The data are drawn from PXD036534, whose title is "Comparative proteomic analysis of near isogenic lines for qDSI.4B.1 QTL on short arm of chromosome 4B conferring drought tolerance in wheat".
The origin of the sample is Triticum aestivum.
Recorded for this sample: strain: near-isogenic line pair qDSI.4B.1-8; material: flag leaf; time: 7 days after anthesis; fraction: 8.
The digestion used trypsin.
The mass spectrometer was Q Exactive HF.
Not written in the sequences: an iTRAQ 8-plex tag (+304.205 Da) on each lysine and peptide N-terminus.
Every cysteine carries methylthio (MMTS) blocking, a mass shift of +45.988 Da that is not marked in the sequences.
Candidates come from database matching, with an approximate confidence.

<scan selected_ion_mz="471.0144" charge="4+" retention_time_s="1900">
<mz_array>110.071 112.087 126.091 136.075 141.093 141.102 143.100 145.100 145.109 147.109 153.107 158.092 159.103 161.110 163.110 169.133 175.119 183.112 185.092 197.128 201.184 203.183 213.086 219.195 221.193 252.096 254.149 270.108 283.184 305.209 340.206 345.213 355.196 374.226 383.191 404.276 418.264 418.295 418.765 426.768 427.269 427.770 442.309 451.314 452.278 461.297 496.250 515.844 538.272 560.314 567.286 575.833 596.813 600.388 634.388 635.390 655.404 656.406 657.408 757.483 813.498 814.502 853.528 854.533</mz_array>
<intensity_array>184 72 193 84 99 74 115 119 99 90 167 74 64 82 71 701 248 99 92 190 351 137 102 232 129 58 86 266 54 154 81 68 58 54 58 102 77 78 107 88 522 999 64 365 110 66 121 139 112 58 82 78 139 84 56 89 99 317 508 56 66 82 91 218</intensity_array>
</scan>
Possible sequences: {"VERPPRQFASSFR": "90%"}
Mods: only the fixed ones; Chemical formula: C77[13C]7H133N26[15N]O22; Error: -2.1 ppm; Share of listed intensity explained: 12%; Backbone bonds with an ion: 5 of 12; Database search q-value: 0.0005; Residues whose order the peaks leave open: E2-R3, P4-F8, S10-F12
Ion assignments: y1 = 175.119, y4 = 496.250, y5 = 567.286, y10²⁺ = 596.813, b1 = 404.276, b3²⁺ = 345.213, y1-NH3 = 158.092, b7-NH3²⁺ = 575.833, imm(R-NH3) = 112.087, tag ion = 305.209